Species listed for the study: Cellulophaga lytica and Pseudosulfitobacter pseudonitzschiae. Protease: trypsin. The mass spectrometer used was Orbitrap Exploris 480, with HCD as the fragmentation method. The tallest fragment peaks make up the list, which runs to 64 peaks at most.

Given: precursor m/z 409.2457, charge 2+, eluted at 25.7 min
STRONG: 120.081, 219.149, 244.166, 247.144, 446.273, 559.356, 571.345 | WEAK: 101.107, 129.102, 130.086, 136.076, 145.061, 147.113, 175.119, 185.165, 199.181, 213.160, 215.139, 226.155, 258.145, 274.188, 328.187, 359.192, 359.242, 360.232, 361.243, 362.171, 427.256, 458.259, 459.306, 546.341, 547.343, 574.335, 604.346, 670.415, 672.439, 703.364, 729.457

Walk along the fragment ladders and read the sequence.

Converting the precursor at m/z 409.2457 (2+) to neutral mass gives 816.477 Da.

y ions read from the C-terminal end; the starting point is water plus a proton (19.018):
y1 147.113: +128.095 = K
y2 244.166: +97.053 = P
y3 359.192: +115.026 = D
y4 458.259: +99.067 = V
y5 571.345: +113.086 = L/I
y6 670.415: +99.070 = V
Spacing between the final y ion and MH+: 147.07 = F

Here is the b series, read from the N-terminus and starting from a proton (1.007):
b2 247.144: +246.137 = perhaps F + V (order unknown)
b3 360.232: +113.088 = L/I

The matched sequence, FVLVDPK, has a theoretical mass of 816.475 Da. Caveat: nothing in these steps tells L from I.

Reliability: secure, 99%
Fragment matches:
K immonium 101.107
F immonium 120.081
y1-H2O 129.102
y1-NH3 130.086
y1 147.113
int. VL-CO 185.165
int. VL 213.160
a2 219.149
y2-H2O 226.155
y2 244.166
b2 247.144
int. LVD 328.187
y3 359.192
b3 360.232
int. VLVD 427.256
y4 458.259
y5 571.345
y6 670.415